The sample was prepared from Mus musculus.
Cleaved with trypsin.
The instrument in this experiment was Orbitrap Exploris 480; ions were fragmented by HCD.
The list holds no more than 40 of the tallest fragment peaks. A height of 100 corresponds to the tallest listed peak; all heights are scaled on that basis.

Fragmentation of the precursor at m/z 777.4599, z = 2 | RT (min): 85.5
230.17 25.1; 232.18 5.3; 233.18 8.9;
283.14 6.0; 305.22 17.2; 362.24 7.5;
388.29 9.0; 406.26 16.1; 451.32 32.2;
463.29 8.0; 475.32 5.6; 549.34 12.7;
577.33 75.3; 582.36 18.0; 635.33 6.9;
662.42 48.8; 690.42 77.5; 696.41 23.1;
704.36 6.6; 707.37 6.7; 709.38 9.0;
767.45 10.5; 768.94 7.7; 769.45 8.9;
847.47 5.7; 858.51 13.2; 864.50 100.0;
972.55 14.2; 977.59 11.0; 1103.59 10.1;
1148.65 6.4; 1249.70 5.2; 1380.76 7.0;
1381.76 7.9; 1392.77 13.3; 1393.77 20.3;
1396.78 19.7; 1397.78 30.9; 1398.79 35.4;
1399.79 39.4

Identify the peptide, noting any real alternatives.
[TMTpro]-TGNLPANMK[TMTpro] [0.99]

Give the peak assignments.
283.14 int. PAN | 305.22 cleaved tag | 406.26 b1 | 451.32 y1 | 463.29 b2 | 549.34 a3 | 577.33 b3 | 582.36 y2 | 662.42 a4 | 690.42 b4 | 696.41 y3 | 767.45 y4 | 768.94 prec-17^2 | 769.45 prec-17^2 M+1 | 847.47 y5-17 | 858.51 b6 | 864.50 y5 | 972.55 b7 | 977.59 y6 | 1103.59 b8 | 1148.65 y8

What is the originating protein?
Receptor-type tyrosine-protein phosphatase alpha (Ptpra, P18052), residues 579 to 587 (not unique: other genes encoding it, 1).

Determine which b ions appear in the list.
b1, b2, b3, b4, b6, b7 and b8.

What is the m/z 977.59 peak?
The peak at m/z 977.59 is assigned to y6, which represents the last 6 residues (LPANMK), charge 1+.

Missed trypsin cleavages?
Zero missed sites.